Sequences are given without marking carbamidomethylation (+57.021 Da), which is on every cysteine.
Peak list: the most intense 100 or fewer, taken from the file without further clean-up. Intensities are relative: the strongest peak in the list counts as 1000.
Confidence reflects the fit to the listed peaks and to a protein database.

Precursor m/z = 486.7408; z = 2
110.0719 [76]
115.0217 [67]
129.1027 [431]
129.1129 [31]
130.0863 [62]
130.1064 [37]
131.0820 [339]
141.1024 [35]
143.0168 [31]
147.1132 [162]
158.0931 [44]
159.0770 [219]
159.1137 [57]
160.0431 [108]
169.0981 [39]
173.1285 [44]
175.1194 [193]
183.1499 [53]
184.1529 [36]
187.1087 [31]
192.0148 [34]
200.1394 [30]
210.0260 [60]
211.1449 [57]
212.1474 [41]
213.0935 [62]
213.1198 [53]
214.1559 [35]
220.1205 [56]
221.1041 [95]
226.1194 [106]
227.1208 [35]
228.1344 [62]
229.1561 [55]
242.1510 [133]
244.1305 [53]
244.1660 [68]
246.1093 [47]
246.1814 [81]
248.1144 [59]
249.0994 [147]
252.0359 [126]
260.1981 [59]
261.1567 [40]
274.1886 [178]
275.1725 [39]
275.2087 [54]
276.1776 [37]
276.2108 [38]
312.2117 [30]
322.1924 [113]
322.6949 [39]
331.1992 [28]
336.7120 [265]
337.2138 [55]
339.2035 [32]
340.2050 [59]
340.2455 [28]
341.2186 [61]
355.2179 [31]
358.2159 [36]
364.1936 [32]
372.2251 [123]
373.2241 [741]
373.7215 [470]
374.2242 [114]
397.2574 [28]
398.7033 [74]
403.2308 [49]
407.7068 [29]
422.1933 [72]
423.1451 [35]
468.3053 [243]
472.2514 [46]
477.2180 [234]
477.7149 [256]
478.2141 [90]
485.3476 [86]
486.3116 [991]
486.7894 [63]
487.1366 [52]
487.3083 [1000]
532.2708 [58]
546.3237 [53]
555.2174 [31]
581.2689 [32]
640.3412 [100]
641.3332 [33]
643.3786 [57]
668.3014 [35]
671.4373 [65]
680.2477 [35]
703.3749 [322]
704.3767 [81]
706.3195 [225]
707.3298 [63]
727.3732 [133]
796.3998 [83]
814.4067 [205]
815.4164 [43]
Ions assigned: 147.1132 (y1 +K) | 260.1981 (y2 +L) | 397.2574 (y3 +H) | 640.3412 (y6 +GDA) | 727.3732 (y7 +S) | 364.1936 (y7++) | 814.4067 (y8 +S) | 407.7068 (y8++) | 159.0770 (b2 +SA) | 246.1093 (b3 +S) | 129.1027 (y1-H2O) | 130.0863 (y1-NH3) | 796.3998 (y8-H2O) | 398.7033 (y8-H2O++) | 131.0820 (a2) | 110.0719 (imm. H) | 130.1064 (y1-H2O isotope) | 815.4164 (y8 isotope)
Top hit: SASSGDAHLK [99%]
Mods: none; Molecular formula: C39H65N13O16; Monoisotopic mass: 971.4672 Da; Precursor mass error: -0.2 ppm; Intensity explained: 19%; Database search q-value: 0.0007; Taxon: Danio rerio; Precursor neutral mass: 971.467 Da

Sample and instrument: Sample source (organism): Danio rerio. Recorded for this sample: material: gastrointestinal tract. Digestion protease: trypsin. Spectra were recorded on Q Exactive HF using HCD fragmentation.